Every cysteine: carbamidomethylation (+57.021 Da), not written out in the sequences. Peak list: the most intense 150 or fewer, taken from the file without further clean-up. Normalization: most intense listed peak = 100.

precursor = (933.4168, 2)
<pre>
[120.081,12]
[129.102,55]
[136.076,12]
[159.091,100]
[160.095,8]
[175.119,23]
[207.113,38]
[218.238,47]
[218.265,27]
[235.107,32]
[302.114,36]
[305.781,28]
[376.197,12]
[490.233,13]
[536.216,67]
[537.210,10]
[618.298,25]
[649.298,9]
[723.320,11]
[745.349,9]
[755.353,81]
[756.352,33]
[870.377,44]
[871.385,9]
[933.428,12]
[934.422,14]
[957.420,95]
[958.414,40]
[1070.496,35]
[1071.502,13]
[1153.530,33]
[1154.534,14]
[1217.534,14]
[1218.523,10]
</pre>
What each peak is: y1 +R (175.119) | y3 +SN (376.197) | y4 +N (490.233) | y5 +Q (618.298) | y6 +H (755.353) | y7 +N[Deamidated] (870.377) | y8 +S (957.420) | y9 +I (1070.496) | y10 +M[Oxidation] (1217.534) | y12(2+) +DI (723.320) | b2 +AY (235.107) | b4 +WD (536.216) | b5 +I (649.298) | y10-64 (1153.530) | a2 (207.113) | int WD (302.114) | imm Y (136.076) | imm W (159.091) | imm W isotope (160.095) | y6 isotope (756.352) | y7 isotope (871.385) | y9 isotope (1071.502) | y10-64 isotope (1154.534)
What it could be:
1. AYWDIM[Oxidation]ISN[Deamidated]HQNSNR, high
Chemical formula: C79H116N24O27S
Calculated monoisotopic mass: 1864.8162 Da
Error: +1.5 ppm
Intensity explained: 74%
Cleavages seen: 12 of 14
Protein's organism: Homo sapiens
Order not shown by the fragments: A1-Y2, S13-N14

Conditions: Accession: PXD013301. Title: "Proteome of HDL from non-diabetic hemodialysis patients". The analysed material came from Homo sapiens. Experimental condition: material: HDL from plasma; clinical group: healthy control (potential kidney donor). The digestion used trypsin. For these measurements the instrument was Q Exactive.